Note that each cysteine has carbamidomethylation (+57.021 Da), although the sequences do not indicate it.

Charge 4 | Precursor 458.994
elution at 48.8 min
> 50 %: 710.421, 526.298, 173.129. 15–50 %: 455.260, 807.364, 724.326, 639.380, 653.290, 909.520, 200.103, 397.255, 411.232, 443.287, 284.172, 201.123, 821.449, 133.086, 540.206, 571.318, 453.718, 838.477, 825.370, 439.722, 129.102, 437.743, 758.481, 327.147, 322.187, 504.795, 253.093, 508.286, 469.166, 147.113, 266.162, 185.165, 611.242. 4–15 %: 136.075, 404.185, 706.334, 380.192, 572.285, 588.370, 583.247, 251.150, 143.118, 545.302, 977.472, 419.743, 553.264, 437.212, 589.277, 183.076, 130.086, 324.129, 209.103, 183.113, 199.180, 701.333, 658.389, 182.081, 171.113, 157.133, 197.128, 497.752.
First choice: LAHDTDATVAQAIELHK (99%)
Monoisotopic mass: 1831.9428 Da | Bonds covered: 13 of 16 | Precursor neutral mass: 1831.947 Da
Peak identities: 129.102 -> y1-18, 130.086 -> y1-17, 143.118 -> internal VA-28, 147.113 -> y1, 157.133 -> a2, 171.113 -> internal VA, 173.129 -> internal TV-28, 183.113 -> internal TV-18, 200.103 -> internal AQ, 201.123 -> internal TV, 209.103 -> internal AH, 251.150 -> internal LH, 253.093 -> internal HD, 266.162 -> y2-18, 284.172 -> y2, 322.187 -> b3, 324.129 -> internal AHD, 327.147 -> b6^2, 380.192 -> internal ELH, 397.255 -> y3, 404.185 -> b8-18^2, 411.232 -> y7-17^2, 419.743 -> y7^2, 437.212 -> b4, 453.718 -> b9-18^2, 455.260 -> y8^2, 469.166 -> internal HDTD, 504.795 -> y9^2, 508.286 -> y4-18, 526.298 -> y4, 553.264 -> b11-18^2, 589.277 -> b12-17^2, 639.380 -> y5, 653.290 -> b6, 710.421 -> y6, 724.326 -> b7, 807.364 -> b8-18, 821.449 -> y7-17, 825.370 -> b8, 838.477 -> y7, 909.520 -> y8, 977.472 -> b10-18

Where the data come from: Digestion of the proteins employed trypsin. How were the spectra acquired? On Q Exactive, using HCD.